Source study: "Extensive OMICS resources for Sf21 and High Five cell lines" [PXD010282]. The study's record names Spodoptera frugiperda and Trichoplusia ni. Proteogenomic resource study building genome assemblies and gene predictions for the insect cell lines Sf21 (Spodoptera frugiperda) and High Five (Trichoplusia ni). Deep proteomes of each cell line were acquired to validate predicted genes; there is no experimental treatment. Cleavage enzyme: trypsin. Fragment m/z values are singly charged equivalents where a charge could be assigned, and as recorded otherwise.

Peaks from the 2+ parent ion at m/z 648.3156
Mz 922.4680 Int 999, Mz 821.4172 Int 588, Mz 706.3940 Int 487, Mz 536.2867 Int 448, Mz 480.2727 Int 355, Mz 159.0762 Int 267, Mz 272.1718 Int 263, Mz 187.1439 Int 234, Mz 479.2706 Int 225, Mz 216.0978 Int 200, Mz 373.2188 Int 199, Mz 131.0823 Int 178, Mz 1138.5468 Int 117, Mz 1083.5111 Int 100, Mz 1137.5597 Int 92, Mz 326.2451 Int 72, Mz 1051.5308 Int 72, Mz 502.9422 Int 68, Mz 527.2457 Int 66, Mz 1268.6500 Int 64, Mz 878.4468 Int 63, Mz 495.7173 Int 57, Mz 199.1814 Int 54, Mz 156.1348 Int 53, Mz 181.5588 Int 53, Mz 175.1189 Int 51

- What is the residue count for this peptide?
  It has 12 residues.

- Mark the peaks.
  175.1189 y1; 272.1718 y2; 373.2188 y3; 536.2867 y4; 706.3940 y6; 821.4172 y7; 922.4680 y8; 1137.5597 y10; 159.0762 b2; 131.0823 a2; 216.0978 int. SQ

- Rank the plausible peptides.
  SASQTDGIYTPR
Confidence in the match: confident, 99%

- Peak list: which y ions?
  y1, y2, y3, y4, y6, y7, y8 and y10.

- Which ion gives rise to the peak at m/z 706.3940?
  Peak m/z 706.3940 -> y6: the last 6 residues (GIYTPR), charge 1+.